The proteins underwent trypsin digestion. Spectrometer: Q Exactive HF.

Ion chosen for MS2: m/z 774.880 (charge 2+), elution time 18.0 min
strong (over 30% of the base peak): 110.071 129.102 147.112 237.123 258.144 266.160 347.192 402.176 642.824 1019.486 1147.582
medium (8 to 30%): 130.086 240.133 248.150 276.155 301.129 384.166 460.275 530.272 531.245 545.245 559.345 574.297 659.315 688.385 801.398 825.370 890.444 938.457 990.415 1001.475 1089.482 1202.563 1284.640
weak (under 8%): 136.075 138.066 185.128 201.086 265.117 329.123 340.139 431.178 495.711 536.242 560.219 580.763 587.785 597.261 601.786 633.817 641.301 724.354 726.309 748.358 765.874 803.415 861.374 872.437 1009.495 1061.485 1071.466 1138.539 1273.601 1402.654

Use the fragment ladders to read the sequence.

Precursor: m/z 774.880; charge: 2+; neutral mass: 1547.745 Da.

From the C-terminus, the y series, with water plus one proton (19.018) as its origin:
y1 147.112: +128.094 = K
y2 276.155: +129.043 = E
y3 347.192: +71.037 = A
y4 460.275: +113.083 = L/I
y5 559.345: +99.070 = V
y6 688.385: +129.040 = E
y7 803.415: +115.030 = D
y8 890.444: +87.029 = S
y9 1019.486: +129.042 = E
y10 1147.582: +128.096 = K
y11 1284.640: +137.058 = H
Beyond the last y ion, up to the whole peptide (MH+): 264.11 = a mass that would fit T + Y

Start at 1.007 (a proton) and follow the b series from the N-terminus:
b2 265.117: +264.110 = a mass that would fit T + Y
b3 402.176: +137.059 = H
b4 530.272: +128.096 = K
b5 659.315: +129.043 = E
b7 861.374: +202.059 = a mass that would fit A + M, or C + V, or D + S
b8 990.415: +129.041 = E
b9 1089.482: +99.067 = V
b10 1202.563: +113.081 = L/I
b11 1273.601: +71.038 = A
b12 1402.654: +129.053 = E
The last b ion falls 128.09 short of MH+ minus water, which corresponds to K

What the steps support is [264.110 Da]HKESDEVLAEK; they leave the rest open. L stands for leucine or isoleucine, which have the same mass.

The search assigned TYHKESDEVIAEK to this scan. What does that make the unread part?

TY weighs 264.111, for the gap of 264.110.
Peptide mass: 1547.747 Da (calculated).

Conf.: very strong
Fragment assignments: 147.112 [y(1)] | 276.155 [y(2)] | 347.192 [y(3)] | 460.275 [y(4)] | 559.345 [y(5)] | 688.385 [y(6)] | 803.415 [y(7)] | 890.444 [y(8)] | 1019.486 [y(9)] | 1147.582 [y(10)] | 574.297 [y(10)^2+] | 1284.640 [y(11)] | 642.824 [y(11)^2+] | 724.354 [y(12)^2+] | 265.117 [b(2)] | 402.176 [b(3)] | 530.272 [b(4)] | 659.315 [b(5)] | 861.374 [b(7)] | 990.415 [b(8)] | 495.711 [b(8)^2+] | 1089.482 [b(9)] | 545.245 [b(9)^2+] | 1202.563 [b(10)] | 601.786 [b(10)^2+] | 1273.601 [b(11)] | 1402.654 [b(12)] | 129.102 [y(1)-18] | 130.086 [y(1)-17] | 258.144 [y(2)-18] | 872.437 [y(8)-18] | 1001.475 [y(9)-18] | 633.817 [y(11)-18^2+] | 384.166 [b(3)-18] | 641.301 [b(5)-18] | 1071.466 [b(9)-18] | 536.242 [b(9)-18^2+] | 237.123 [a(2)] | 1061.485 [a(9)] | 765.874 [prec-18^2+] | 185.128 [int(IA)] | 201.086 [int(AE)] | 266.160 [int(HK)] | 301.129 [int(YH)] | 431.178 [int(SDEV)] | 110.071 [imm H] | 136.075 [imm Y]